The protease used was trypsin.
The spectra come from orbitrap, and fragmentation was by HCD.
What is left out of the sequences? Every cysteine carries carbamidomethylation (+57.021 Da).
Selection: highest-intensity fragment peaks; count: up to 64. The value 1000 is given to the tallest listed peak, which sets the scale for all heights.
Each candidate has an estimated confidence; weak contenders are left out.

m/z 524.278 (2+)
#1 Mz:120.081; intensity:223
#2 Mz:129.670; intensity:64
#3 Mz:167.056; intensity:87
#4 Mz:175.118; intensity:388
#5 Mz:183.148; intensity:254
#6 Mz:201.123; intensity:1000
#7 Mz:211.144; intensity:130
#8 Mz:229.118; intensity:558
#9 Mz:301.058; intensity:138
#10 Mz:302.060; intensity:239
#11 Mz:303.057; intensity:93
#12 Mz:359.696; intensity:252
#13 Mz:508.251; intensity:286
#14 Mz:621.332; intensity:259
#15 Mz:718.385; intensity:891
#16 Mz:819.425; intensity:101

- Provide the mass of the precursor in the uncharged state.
  M = (m/z − 1.00728) × 2 = 1046.541 Da.

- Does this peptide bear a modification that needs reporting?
  Modifications to report: none.

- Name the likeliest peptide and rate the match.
  DLTPLFADR
Est. probability: 99%
Runners-up: none in contention

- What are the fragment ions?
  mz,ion
120.081,imm. F
175.118,y1
183.148,internal PL-28
201.123,a2
211.144,internal PL
229.118,b2
359.696,y6(2+)
508.251,y4
621.332,y5
718.385,y6
819.425,y7

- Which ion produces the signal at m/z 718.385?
  mz=718.385; ion=y6; description=the last 6 residues (PLFADR), charge 1+

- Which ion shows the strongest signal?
  You are looking at a2 at m/z 201.123, which corresponds to the first 2 residues (DL), charge 1+, minus CO.